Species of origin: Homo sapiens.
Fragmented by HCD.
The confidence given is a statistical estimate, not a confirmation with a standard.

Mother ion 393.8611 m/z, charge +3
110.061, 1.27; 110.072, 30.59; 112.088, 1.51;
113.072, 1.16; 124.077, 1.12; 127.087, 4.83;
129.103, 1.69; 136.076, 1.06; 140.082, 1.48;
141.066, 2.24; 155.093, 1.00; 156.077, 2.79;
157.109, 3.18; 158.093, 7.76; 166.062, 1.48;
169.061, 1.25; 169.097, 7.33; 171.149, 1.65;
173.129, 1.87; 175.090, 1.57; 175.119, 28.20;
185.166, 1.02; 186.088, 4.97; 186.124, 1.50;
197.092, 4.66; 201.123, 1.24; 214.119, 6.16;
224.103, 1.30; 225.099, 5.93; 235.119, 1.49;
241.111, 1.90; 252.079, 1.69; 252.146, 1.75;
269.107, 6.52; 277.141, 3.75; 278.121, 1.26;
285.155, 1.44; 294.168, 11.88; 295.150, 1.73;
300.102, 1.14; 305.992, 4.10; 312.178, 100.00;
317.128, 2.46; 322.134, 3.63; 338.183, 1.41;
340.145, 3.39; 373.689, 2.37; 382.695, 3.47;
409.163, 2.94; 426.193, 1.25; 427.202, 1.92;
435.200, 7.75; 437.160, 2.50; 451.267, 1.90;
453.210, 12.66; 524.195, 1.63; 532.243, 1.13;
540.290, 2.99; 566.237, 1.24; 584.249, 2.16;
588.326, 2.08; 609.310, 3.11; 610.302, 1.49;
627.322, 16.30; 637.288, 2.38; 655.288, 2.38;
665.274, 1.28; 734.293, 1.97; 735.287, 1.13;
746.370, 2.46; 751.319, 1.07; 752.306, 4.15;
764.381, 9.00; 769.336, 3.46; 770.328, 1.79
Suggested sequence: VNAMHSLDHR [0.99]
Modifications: none
Calculated monoisotopic mass: 1178.5615 Da
Precursor error: -0.0 ppm
Share of listed intensity explained: 75%
Protein's organism: Homo sapiens
Measured neutral mass: 1178.561 Da
Assignments: 110.072 = H immonium; 112.088 = R-NH3 immonium; 157.109 = y1-H2O; 158.093 = y1-NH3; 173.129 = internal-SL-CO; 175.119 = y1; 186.088 = internal-NA; 186.124 = a2; 197.092 = b2-NH3; 201.123 = internal-SL; 214.119 = b2; 225.099 = internal-HS; 241.111 = internal-MH-CO; 269.107 = internal-MH; 285.155 = b3; 294.168 = y2-H2O; 295.150 = y2-NH3; 312.178 = y2; 317.128 = internal-NAM; 338.183 = internal-HSL; 340.145 = internal-AMH; 373.689 = y6-H2O²⁺; 382.695 = y6²⁺; 426.193 = b8-NH3²⁺; 427.202 = y3; 453.210 = internal-HSLD; 532.243 = y9-NH3²⁺; 540.290 = y4; 609.310 = y5-H2O; 610.302 = y5-NH3; 627.322 = y5; 746.370 = y6-H2O; 764.381 = y6